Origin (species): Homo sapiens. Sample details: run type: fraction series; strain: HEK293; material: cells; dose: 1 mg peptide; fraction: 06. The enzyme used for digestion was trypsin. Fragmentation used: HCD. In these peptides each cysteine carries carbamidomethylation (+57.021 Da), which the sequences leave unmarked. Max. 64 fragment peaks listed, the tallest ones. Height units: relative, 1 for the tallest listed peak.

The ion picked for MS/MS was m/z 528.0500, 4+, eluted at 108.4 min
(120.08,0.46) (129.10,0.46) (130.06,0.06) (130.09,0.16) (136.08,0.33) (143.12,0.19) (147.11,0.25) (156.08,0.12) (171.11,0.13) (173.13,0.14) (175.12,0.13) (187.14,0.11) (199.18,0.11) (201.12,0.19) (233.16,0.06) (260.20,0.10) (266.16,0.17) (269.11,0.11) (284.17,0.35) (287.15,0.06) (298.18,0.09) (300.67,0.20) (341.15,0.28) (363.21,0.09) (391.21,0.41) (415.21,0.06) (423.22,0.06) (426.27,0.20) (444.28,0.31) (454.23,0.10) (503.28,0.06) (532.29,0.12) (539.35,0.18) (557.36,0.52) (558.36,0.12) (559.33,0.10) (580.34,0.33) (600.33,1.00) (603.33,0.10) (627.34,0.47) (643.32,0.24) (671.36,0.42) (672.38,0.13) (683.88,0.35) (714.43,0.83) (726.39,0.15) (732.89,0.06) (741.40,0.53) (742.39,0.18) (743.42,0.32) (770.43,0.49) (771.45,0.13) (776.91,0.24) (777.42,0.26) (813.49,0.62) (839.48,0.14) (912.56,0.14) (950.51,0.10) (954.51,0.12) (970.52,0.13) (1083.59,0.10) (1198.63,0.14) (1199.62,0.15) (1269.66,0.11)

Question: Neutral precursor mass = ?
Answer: Evaluating 4 × (m/z − 1.00728) gives 2108.171 Da.

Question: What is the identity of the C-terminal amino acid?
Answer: K, lysine.

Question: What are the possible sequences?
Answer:
1) KLTTLADLFRPPIDLMHK (99%)

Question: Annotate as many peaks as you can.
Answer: y12^2 741.40 | b5 557.36 | y10^2 627.34 | y1-18 129.10 | immonium F 120.08 | y2 284.17 | y11^2 683.88 | b10^2 580.34 | b7 743.42 | b4 444.28 | y13^2 iso1 777.42 | y1 147.11 | y5 643.32 | y13^2 776.91 | b4-18 426.27 | b5-18 539.35 | y2-18 266.16 | y1-17 130.09 | b7-17 726.39 | b8-17 839.48 | internal DLFR 532.29 | y8 950.51 | b7-18^2 363.21 | y3 415.21 | internal PPID 423.22 | y12-17^2 732.89

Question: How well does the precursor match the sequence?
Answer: Using the theoretical m/z of 528.0527, one obtains an error of -5.1 ppm.

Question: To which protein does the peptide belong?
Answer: UBX domain-containing protein 7 (UBXN7, O94888), residues 134 to 151.